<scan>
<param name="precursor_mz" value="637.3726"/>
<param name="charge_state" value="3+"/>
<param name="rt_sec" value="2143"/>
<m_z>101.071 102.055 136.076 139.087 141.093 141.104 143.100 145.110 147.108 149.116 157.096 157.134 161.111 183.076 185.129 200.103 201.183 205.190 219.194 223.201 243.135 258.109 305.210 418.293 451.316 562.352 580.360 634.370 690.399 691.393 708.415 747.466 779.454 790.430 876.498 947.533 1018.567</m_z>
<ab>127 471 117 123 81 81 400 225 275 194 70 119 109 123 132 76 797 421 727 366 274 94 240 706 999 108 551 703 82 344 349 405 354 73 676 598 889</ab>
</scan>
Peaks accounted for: y1 = 451.316, y2 = 580.360, y3 = 708.415, y4 = 779.454, b1 = 418.293, b3 = 634.370, b5 = 876.498, b6 = 947.533, b7 = 1018.567, y2-H2O = 562.352, y3-H2O = 690.399, y3-NH3 = 691.393, AL-CO internal = 157.134, AL internal = 185.129, AQ internal = 200.103, EL internal = 243.135, QE internal = 258.109, immonium Q = 101.071, immonium E = 102.055, intact tag = 305.210
Top hit: (itraq8)-ISELEAALAQEK(itraq8) [near certain]
PTMs: an iTRAQ 8-plex tag on the N-terminus and an iTRAQ 8-plex tag on K12; Elemental formula: C70[13C]14H144N20[15N]2O27; Calculated mass: 1909.0982 Da; Backbone bonds with an ion: 9 of 11; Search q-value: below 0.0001; Protein: Lamin B1 (A0A3Q1GBL5); Position in protein: 320-331; Organism: Acanthochromis polyacanthus; Neutral mass: 1909.096 Da; Stretches of unproven order: S2-E3, L4-E5

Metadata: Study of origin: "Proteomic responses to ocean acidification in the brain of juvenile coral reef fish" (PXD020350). The sample under study is from Acanthochromis polyacanthus. Whole brain proteins from AllPrep flow-through, acetone precipitated, urea lysis, trypsin digestion, Sep-Pak desalting, iTRAQ 8-plex labelling of pooled samples, SCX fractionation into 15 fractions, nanoLC-MS/MS on Q Exactive HF, positive mode, top-10 HCD, three technical replicates. Sample conditions: material: whole brain; time: juvenile, 5 weeks old; extract: protein, tryptic peptides, SCX fractionated; mixed channels: control and elevated CO2 (short-term, long-term, inter-generational) for sensitive and tolerant parental phenotypes. Protein digestion was performed with trypsin. The measurements were made on Q Exactive HF.